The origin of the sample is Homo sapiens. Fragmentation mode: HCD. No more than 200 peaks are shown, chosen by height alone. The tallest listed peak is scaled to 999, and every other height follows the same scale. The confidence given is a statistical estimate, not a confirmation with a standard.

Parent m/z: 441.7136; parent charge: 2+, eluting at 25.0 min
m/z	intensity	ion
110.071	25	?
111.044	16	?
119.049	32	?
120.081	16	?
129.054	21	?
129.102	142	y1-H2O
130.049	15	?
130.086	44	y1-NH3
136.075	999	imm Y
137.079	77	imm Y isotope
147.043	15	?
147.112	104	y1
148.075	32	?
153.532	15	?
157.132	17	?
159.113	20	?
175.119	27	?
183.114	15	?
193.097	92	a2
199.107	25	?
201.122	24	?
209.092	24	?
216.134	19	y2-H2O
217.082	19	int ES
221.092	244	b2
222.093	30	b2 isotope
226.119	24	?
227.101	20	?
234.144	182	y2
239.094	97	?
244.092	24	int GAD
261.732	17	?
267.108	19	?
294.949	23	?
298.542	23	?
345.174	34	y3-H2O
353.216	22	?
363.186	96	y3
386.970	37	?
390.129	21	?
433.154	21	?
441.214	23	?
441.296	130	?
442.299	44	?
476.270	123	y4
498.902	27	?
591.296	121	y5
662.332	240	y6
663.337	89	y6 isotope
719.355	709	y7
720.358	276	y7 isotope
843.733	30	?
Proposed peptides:
1) YGADIESK - near certain
Mass error: -0.5 ppm
Explained intensity: 80%
Backbone bonds with an ion: 7 of 7
Neutral mass: 881.413 Da
Order not shown by the fragments: none